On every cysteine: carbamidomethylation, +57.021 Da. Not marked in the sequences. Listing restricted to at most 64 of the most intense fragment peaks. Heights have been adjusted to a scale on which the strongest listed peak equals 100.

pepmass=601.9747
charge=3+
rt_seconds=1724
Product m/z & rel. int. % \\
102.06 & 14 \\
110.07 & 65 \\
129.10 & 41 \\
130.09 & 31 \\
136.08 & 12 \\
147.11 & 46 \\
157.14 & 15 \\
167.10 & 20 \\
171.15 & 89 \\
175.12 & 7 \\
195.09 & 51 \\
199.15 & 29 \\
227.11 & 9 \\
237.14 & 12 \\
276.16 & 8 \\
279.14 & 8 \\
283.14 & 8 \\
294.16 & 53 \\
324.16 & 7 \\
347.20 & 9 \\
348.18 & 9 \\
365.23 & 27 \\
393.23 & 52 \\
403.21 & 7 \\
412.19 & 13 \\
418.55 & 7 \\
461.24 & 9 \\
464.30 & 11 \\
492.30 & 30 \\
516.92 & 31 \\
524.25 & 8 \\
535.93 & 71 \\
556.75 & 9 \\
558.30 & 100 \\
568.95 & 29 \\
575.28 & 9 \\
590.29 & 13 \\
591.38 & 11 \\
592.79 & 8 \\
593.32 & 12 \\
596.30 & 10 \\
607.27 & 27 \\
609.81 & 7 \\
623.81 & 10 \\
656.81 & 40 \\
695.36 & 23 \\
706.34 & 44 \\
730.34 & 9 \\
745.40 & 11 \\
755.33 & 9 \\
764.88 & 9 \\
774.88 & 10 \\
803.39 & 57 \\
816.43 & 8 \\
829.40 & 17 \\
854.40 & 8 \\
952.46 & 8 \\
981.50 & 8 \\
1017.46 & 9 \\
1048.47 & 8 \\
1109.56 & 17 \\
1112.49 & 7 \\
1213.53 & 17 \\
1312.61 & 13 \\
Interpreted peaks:
102.06  Imm-E
110.07  Imm-H
129.10  y1-18
130.09  y1-17
147.11  y1
167.10  internal GH-28
171.15  a2
195.09  internal GH
199.15  b2
237.14  internal HV
276.16  y2
283.14  internal PNA
294.16  internal VGH
347.20  y3
348.18  y6(2+)
365.23  a4
393.23  b4
403.21  y7-18(2+)
412.19  internal PNAE
461.24  y4
464.30  a5
492.30  b5
516.92  y13(3+)
535.93  y14(3+)
556.75  y9(2+)
558.30  y5
568.95  y15(3+)
596.30  precursor-17(3+)
607.27  y10(2+)
623.81  b11(2+)
656.81  y11(2+)
695.36  y6
706.34  y12(2+)
764.88  b14(2+)
774.88  y13(2+)
803.39  y14(2+)
829.40  b15(2+)
952.46  y8
981.50  b9
1109.56  b10
1112.49  y9
1213.53  y10
1312.61  y11
Proposed peptides:
1) VVGHVVTCEQHPNAEK: 99%
Monoisotopic mass: 1802.8734 Da
Mass error: +16.0 ppm
Share of listed intensity explained: 86%
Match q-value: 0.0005
Source protein: Phenylalanine--tRNA ligase beta subunit (pheT, A0A1D2L887)
Location: 47-62
Precursor neutral mass: 1802.902 Da

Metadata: Conditions of this sample: material: bacterial cells; medium: meat simulation medium; time: exponential growth phase. Digestion was done with trypsin. Acquisition: HCD on Q Exactive HF-X.